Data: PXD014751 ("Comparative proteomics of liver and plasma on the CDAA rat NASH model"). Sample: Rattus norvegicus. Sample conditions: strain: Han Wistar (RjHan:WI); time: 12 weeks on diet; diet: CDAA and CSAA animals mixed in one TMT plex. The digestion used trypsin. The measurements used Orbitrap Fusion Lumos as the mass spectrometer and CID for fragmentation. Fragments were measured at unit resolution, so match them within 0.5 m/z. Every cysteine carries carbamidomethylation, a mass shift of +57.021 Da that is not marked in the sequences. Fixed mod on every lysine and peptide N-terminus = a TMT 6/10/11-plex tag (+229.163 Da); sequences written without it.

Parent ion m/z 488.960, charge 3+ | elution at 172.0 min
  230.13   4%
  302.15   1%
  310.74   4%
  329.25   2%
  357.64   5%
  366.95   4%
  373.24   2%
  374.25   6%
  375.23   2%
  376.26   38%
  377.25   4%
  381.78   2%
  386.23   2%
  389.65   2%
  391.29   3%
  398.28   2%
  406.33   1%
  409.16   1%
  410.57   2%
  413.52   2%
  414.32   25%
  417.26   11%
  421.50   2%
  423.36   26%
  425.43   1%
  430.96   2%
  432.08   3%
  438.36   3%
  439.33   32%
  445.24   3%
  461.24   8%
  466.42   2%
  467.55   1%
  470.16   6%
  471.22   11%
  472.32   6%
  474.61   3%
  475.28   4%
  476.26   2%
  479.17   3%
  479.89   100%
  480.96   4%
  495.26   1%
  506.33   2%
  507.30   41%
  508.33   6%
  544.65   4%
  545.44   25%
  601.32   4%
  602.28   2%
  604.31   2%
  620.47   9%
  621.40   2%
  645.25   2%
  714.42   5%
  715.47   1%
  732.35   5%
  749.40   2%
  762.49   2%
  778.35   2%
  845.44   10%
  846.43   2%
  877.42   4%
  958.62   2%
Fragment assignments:
376.26 y1
507.30 y2
620.47 y3
310.74 y3++
461.24 b2
732.35 b5
845.44 b6
423.36 b6++
479.89 b7++
545.44 b8++
357.64 b5-H2O++
414.32 b6-H2O++
471.22 b7-H2O++ or b7-NH3++
377.25 y1 iso1
508.33 y2 iso1
621.40 y3 iso1
846.43 b6 iso1
Suggested sequence: ACAISILMK, probability 99%
Modified residues: only the fixed ones
Matched intensity: 66%
Backbone bonds with an ion: 5 of 8
Measured neutral mass: 1463.858 Da
Specificity: one end was not made by the enzyme
Stretches of unproven order: A1-C2, A3-S5